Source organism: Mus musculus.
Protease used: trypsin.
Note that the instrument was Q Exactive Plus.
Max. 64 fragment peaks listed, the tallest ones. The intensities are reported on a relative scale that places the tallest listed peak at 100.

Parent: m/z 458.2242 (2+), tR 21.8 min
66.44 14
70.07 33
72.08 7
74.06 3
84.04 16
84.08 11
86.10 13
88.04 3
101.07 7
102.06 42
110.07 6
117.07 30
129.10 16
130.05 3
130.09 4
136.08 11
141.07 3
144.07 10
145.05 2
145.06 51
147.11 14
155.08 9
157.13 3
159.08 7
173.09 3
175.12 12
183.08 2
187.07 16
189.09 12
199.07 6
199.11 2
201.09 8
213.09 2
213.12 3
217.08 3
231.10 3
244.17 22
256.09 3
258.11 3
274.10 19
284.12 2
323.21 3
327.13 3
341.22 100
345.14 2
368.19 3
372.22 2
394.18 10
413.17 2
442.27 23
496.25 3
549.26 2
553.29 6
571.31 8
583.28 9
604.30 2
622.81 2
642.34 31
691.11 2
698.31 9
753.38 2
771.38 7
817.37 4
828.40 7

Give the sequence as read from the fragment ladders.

The 2+ precursor ion, m/z 458.2242, has neutral mass 914.434 Da.

Beginning at water plus a proton (19.018), read the y ions from the C-terminus:
y1 147.11: +128.09 = K
y2 244.17: +97.06 = P
y3 341.22: +97.05 = P
y4 442.27: +101.05 = T
y5 571.31: +129.04 = E
y6 642.34: +71.03 = A
y7 771.38: +129.04 = E
y8 828.40: +57.02 = G
Between the last y ion and the whole peptide (MH+): 87.04 = S

b series | from N-terminus | start H+ (1.007):
b2 145.06: +144.05 = tentatively G + S, order unknown
b3 274.10: +129.04 = E
b4 345.14: +71.04 = A

The matched peptide is SGEAETPPK, calculated mass 914.435 Da.

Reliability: confident, 99%
What each peak is: 341.22: y3; 145.06: b2; 102.06: imm(E); 70.07: imm(P); 642.34: y6; 117.07: a2; 442.27: y4; 244.17: y2; 274.10: b3; 129.10: y1-18; 84.04: imm(E-18); 187.07: internal GE; 147.11: y1; 84.08: imm(K-17); 201.09: internal EA; 571.31: y5; 828.40: y8; 159.08: internal GE-28; 771.38: y7; 553.29: y5-18; 130.09: y1-17; 323.21: y3-18; 74.06: imm(T); 327.13: b4-18; 231.10: internal ET; 256.09: b3-18; 213.12: y4-17^2; 258.11: internal GEA; 173.09: internal EA-28; 345.14: b4; 183.08: internal EA-18; 199.11: internal TP; 753.38: y7-18; 213.09: internal ET-18